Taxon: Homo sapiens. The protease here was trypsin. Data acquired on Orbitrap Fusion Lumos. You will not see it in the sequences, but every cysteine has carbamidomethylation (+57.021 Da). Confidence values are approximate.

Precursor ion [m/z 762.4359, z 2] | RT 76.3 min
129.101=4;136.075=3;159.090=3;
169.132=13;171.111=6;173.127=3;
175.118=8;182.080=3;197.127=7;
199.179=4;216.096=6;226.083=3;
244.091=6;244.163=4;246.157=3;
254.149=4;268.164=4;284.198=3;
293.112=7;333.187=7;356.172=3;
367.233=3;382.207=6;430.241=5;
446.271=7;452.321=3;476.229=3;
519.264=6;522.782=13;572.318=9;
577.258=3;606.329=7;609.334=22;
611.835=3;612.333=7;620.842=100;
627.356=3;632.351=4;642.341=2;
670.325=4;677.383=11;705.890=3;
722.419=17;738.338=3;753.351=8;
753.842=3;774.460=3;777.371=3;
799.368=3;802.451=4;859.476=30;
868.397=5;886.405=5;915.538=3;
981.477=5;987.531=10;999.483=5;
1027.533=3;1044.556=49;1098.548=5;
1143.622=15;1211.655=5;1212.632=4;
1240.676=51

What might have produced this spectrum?
LGLPVGQHIYLSAR (99%)

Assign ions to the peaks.
- 136.075: Imm-Y
- 169.132: PV-28 internal
- 171.111: b2
- 175.118: y1
- 197.127: PV internal
- 246.157: y2
- 254.149: PVG internal
- 268.164: GLP internal
- 284.198: b3
- 333.187: y3
- 367.233: GLPV internal
- 382.207: PVGQ internal
- 430.241: y7(2+)
- 446.271: y4
- 519.264: PVGQH internal
- 522.782: y9(2+)
- 572.318: y10(2+)
- 609.334: y5
- 611.835: y11-18(2+)
- 612.333: y11-17(2+)
- 620.842: y11(2+)
- 632.351: PVGQHI internal
- 677.383: y12(2+)
- 705.890: y13(2+)
- 722.419: y6
- 774.460: a8
- 802.451: b8
- 859.476: y7
- 915.538: b9
- 987.531: y8
- 1027.533: y9-17
- 1044.556: y9
- 1143.622: y10
- 1240.676: y11

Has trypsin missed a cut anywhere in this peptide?
Zero.